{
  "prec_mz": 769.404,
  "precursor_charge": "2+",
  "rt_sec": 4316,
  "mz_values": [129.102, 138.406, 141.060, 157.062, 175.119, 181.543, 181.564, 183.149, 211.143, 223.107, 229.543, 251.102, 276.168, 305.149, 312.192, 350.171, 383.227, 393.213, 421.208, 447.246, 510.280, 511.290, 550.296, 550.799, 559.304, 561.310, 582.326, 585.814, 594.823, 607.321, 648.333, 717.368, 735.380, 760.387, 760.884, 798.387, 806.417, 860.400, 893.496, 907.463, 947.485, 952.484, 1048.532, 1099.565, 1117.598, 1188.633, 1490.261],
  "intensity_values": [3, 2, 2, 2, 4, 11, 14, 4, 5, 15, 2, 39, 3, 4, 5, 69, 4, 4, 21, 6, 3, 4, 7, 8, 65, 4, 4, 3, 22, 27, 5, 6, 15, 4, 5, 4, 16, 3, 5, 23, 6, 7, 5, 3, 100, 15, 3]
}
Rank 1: SYVAPLTAQPATYR
Probability correct: 0.99
Calculated mass: 1536.7936 Da
Cleavages seen: 8 of 13
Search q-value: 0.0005
Order not fixed by the main ion series: S1-Y2, P5-L6, P10-Y13
Explained peaks:
- 175.119: y1
- 183.149: internal-PL-CO
- 211.143: internal-PL
- 223.107: a2
- 251.102: b2
- 312.192: internal-PLT
- 350.171: b3
- 383.227: internal-APLT
- 393.213: a4
- 421.208: b4
- 511.290: internal-PLTAQ
- 550.296: y10-H2O++
- 550.799: y10-H2O++ iso1
- 559.304: y10++
- 585.814: y11-H2O++
- 594.823: y11++
- 607.321: y5
- 717.368: y6-H2O
- 735.380: y6
- 760.884: prec-NH3++
- 806.417: y7
- 907.463: y8
- 1117.598: y10
- 1188.633: y11

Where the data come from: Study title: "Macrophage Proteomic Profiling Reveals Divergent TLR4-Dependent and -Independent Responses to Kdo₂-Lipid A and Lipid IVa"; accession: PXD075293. Sample: Mus musculus. The sample: strain: immortalized bone-marrow-derived macrophages (iBMDM); material: cells; genotype: wild type; treatment: Pam3CSK4 priming then transfected Kdo2-lipid A (double stimulation); time: 6 h priming then 24 h transfection. Digestion was done with trypsin. These are HCD spectra acquired on LTQ Orbitrap Elite.